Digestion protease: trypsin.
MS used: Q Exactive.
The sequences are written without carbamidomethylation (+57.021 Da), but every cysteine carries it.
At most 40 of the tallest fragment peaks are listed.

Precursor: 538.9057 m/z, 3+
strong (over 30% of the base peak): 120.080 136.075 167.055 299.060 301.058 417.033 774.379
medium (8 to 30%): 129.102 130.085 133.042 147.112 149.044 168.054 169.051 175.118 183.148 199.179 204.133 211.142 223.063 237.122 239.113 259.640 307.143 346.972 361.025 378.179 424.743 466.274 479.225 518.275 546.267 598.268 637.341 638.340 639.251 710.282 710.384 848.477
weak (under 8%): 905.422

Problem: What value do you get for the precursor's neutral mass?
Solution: 1613.695 Da [(m/z − 1.00728) × 3].

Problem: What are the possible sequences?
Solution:
  M(ox)REIIDMACTACK	very high, 99%

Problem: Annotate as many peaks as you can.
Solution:
  129.102 y1-H2O+
  130.085 y1-NH3+
  133.042 Imm-C(cam)
  147.112 y1+
  307.143 y2+
  378.179 y3+
  479.225 y4+
  518.275 a4+
  546.267 b4+
  639.251 y5+
  710.282 y6+
  710.384 b6-CH4SO+
  774.379 b6+
  905.422 b7+

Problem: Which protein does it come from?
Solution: Large ribosomal subunit protein bL33 (rpmG, A0A0K2G9K3), residues 1 to 13.

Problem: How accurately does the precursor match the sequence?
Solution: Compared with the calculated m/z (538.9084), the error amounts to -5.0 ppm.

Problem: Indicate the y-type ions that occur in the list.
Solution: y1, y2, y3, y4, y5 and y6.

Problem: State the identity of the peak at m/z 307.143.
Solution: The ion observed at m/z 307.143 is y2+. It represents the last 2 residues (CK), charge 1+.